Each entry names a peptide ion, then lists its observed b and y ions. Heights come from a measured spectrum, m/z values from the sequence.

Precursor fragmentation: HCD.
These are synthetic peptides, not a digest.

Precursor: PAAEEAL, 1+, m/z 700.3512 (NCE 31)
(132.102, 10) "y1"
(169.097, 57) "b2"
(240.134, 100) "b3"
(332.182, 9) "y3"
(369.177, 94) "b4"
(498.219, 74) "b5"
(569.257, 59) "b6"

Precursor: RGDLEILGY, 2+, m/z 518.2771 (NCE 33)
(182.081, 67) "y1"
(239.103, 65) "y2"
(329.157, 7) "b3"
(342.687, 1) "b6^2+"
(352.187, 7) "y3"
(442.241, 5) "b4"
(571.283, 76) "b5"
(684.367, 100) "b6"
(797.452, 66) "b7"
(854.473, 42) "b8"

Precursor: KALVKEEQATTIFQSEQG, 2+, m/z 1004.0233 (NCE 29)
(200.139, 12) "b2"
(204.098, 100) "y2"
(313.223, 19) "b3"
(333.140, 19) "y3"
(412.292, 69) "b4"
(420.173, 50) "y4"
(540.387, 31) "b5"
(548.231, 44) "y5"
(600.335, 44) "b11^2+"
(656.877, 38) "b12^2+"
(669.429, 19) "b6"
(695.299, 56) "y6"
(730.411, 25) "b13^2+"
(794.441, 44) "b14^2+"
(798.472, 38) "b7"
(808.384, 12) "y7"
(837.957, 31) "b15^2+"
(902.478, 38) "b16^2+"
(909.431, 12) "y8"
(926.531, 38) "b8"
(997.568, 62) "b9"
(1098.615, 62) "b10"
(1199.663, 38) "b11"
(1312.747, 88) "b12"
(1459.816, 25) "b13"

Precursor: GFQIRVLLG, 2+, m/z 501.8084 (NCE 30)
(189.123, 51) "y2"
(205.097, 21) "b2"
(301.674, 7) "b5^2+"
(333.156, 13) "b3"
(351.208, 11) "b6^2+"
(407.750, 10) "b7^2+"
(557.377, 27) "y5"
(602.341, 31) "b5"
(670.461, 60) "y6"
(701.409, 46) "b6"
(798.520, 74) "y7"
(814.493, 100) "b7"

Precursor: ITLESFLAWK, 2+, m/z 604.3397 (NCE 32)
(147.113, 12) "y1"
(215.139, 81) "b2"
(333.192, 41) "y2"
(404.229, 37) "y3"
(497.274, 2) "y8^2+"
(517.313, 17) "y4"
(664.382, 14) "y5"
(691.366, 4) "b6"
(751.414, 61) "y6"
(880.456, 76) "y7"
(993.540, 100) "y8"
(1094.588, 61) "y9"

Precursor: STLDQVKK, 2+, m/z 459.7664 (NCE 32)
(147.113, 34) "y1"
(189.087, 53) "b2"
(275.208, 33) "y2"
(302.171, 2) "b3"
(309.184, 1) "y5^2+"
(365.727, 29) "y6^2+"
(374.276, 10) "y3"
(386.714, 1) "b7^2+"
(416.250, 23) "y7^2+"
(417.198, 4) "b4"
(502.335, 20) "y4"
(545.257, 4) "b5"
(617.362, 77) "y5"
(644.325, 3) "b6"
(730.446, 100) "y6"
(772.420, 2) "b7"
(831.493, 7) "y7"

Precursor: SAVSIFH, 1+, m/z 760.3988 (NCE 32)
(156.077, 83) "y1"
(159.076, 8) "b2"
(258.145, 20) "b3"
(303.145, 100) "y2"
(345.177, 34) "b4"
(416.229, 11) "y3"
(458.261, 6) "b5"
(503.261, 18) "y4"
(602.330, 7) "y5"
(605.329, 4) "b6"

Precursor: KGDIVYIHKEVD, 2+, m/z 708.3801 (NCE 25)
(134.045, 2) "y1"
(186.124, 2) "b2"
(233.113, 2) "y2"
(301.151, 10) "b3"
(362.156, 4) "y3"
(414.235, 7) "b4"
(463.758, 1) "b8^2+"
(490.251, 12) "y4"
(513.303, 12) "b5"
(527.806, 28) "b9^2+"
(592.327, 72) "b10^2+"
(615.822, 2) "y10^2+"
(627.310, 18) "y5"
(641.861, 100) "b11^2+"
(644.333, 9) "y11^2+"
(676.366, 6) "b6"
(740.394, 6) "y6"
(789.451, 12) "b7"
(903.457, 13) "y7"
(926.509, 13) "b8"
(1002.525, 8) "y8"
(1054.604, 8) "b9"
(1115.609, 3) "y9"
(1230.636, 2) "y10"
(1287.658, 5) "y11"

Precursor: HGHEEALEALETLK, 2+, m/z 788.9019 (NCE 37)
(147.113, 66) "y1"
(195.088, 100) "b2"
(260.197, 41) "y2"
(332.147, 14) "b3"
(361.245, 41) "y3"
(387.680, 18) "b7^2+"
(452.201, 59) "b8^2+"
(461.189, 22) "b4"
(487.720, 80) "b9^2+"
(490.287, 23) "y4"
(544.262, 7) "b10^2+"
(590.232, 20) "b5"
(603.371, 12) "y5"
(608.783, 3) "b11^2+"
(661.269, 40) "b6"
(674.408, 14) "y6"
(691.862, 9) "y12^2+"
(720.372, 3) "y13^2+"
(774.353, 29) "b7"
(803.451, 11) "y7"
(903.396, 41) "b8"
(916.535, 3) "y8"
(974.433, 58) "b9"
(987.572, 9) "y9"
(1087.517, 15) "b10"
(1116.615, 11) "y10"
(1216.559, 10) "b11"
(1245.657, 15) "y11"
(1382.716, 3) "y12"
(1439.738, 3) "y13"

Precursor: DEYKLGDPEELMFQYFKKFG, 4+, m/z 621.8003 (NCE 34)
(223.108, 38) "y2"
(245.077, 100) "b2"
(313.687, 4) "y5^2+"
(351.203, 50) "y3"
(395.218, 8) "y6^2+"
(399.204, 2) "y9^3+"
(408.140, 15) "b3"
(411.187, 11) "b7^2+"
(459.248, 12) "y7^2+"
(459.714, 5) "b8^2+"
(479.298, 33) "y4"
(532.782, 60) "y8^2+"
(536.235, 8) "b4"
(555.278, 81) "y13^3+"
(588.756, 3) "b10^2+"
(598.302, 76) "y9^2+"
(626.366, 28) "y5"
(645.298, 2) "b11^2+"
(649.319, 21) "b5"
(650.322, 8) "y16^3+"
(654.844, 53) "y10^2+"
(693.020, 7) "y17^3+"
(706.341, 18) "b6"
(719.365, 71) "y11^2+"
(747.375, 13) "y18^3+"
(783.887, 24) "y12^2+"
(789.429, 39) "y6"
(821.368, 97) "b7"
(832.413, 36) "y13^2+"
(889.927, 3) "y14^2+"
(917.488, 15) "y7"
(918.437, 13) "y15^2+"
(974.979, 13) "y16^2+"
(1047.463, 13) "b9"
(1064.556, 19) "y8"
(1120.558, 2) "y18^2+"
(1176.505, 7) "b10"
(1195.597, 8) "y9"
(1308.681, 2) "y10"

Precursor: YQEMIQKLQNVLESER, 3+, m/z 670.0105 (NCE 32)
(175.119, 18) "y1"
(292.129, 94) "b2"
(304.162, 2) "y2"
(391.194, 30) "y3"
(421.172, 41) "b3"
(520.236, 39) "y4"
(552.212, 11) "b4"
(608.338, 35) "y10^2+"
(633.320, 88) "y5"
(665.296, 5) "b5"
(672.367, 27) "y11^2+"
(688.356, 2) "b11^2+"
(728.910, 36) "y12^2+"
(732.389, 26) "y6"
(793.355, 2) "b6"
(794.430, 45) "y13^2+"
(846.432, 54) "y7"
(858.951, 100) "y14^2+"
(922.980, 7) "y15^2+"
(974.490, 55) "y8"
(1034.534, 2) "b8"
(1087.574, 57) "y9"
(1162.593, 2) "b9"
(1215.669, 25) "y10"
(1343.728, 9) "y11"
(1456.812, 2) "y12"

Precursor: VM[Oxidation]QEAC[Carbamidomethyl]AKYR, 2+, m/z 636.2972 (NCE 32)
(175.119, 29) "y1"
(247.111, 39) "b2"
(338.182, 24) "y2"
(513.245, 20) "y8^2+"
(586.763, 37) "y9^2+"
(697.345, 34) "y5"
(768.382, 67) "y6"
(897.425, 47) "y7"
(1025.483, 100) "y8"

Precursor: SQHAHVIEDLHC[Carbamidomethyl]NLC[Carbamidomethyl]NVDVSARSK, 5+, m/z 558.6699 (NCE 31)
(147.113, 3) "y1"
(216.098, 13) "b2"
(234.145, 2) "y2"
(274.661, 8) "y5^2+"
(281.130, 9) "b5^2+"
(324.195, 18) "y6^2+"
(330.664, 12) "b6^2+"
(353.157, 5) "b3"
(381.709, 10) "y7^2+"
(387.206, 5) "b7^2+"
(390.246, 3) "y3"
(423.211, 2) "b11^3+"
(424.194, 5) "b4"
(431.243, 3) "y8^2+"
(451.728, 4) "b8^2+"
(461.283, 16) "y4"
(476.554, 4) "b12^3+"
(509.241, 15) "b9^2+"
(514.569, 33) "b13^3+"
(548.315, 100) "y5"
(552.263, 19) "b14^3+"
(561.253, 21) "b5"
(568.280, 4) "y10^2+"
(591.623, 4) "y15^3+"
(605.607, 3) "b15^3+"
(624.822, 3) "y11^2+"
(634.313, 13) "b11^2+"
(643.621, 5) "b16^3+"
(647.383, 49) "y6"
(660.321, 15) "b6"
(672.979, 3) "y17^3+"
(676.644, 2) "b17^3+"
(681.843, 2) "y12^2+"
(710.674, 3) "y18^3+"
(714.328, 4) "b12^2+"
(761.859, 5) "y13^2+"
(762.410, 77) "y7"
(771.349, 33) "b13^2+"
(773.405, 4) "b7"
(789.383, 4) "y20^3+"
(827.891, 43) "b14^2+"
(830.388, 3) "y14^2+"
(861.479, 6) "y8"
(902.448, 3) "b8"
(907.907, 16) "b15^2+"
(964.928, 14) "b16^2+"
(975.522, 3) "y9"
(1017.475, 4) "b9"
(1130.559, 3) "b10"

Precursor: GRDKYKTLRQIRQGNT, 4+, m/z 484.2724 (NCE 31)
(120.066, 23) "y1"
(310.661, 15) "b5^2+"
(329.157, 38) "b3"
(374.709, 46) "b6^2+"
(457.252, 38) "b4"
(493.279, 8) "y12^3+"
(535.978, 31) "y13^3+"
(543.312, 31) "y9^2+"
(567.660, 8) "b14^3+"
(593.836, 100) "y10^2+"
(605.675, 85) "b15^3+"
(620.315, 15) "b5"
(657.884, 54) "y11^2+"
(739.415, 23) "y12^2+"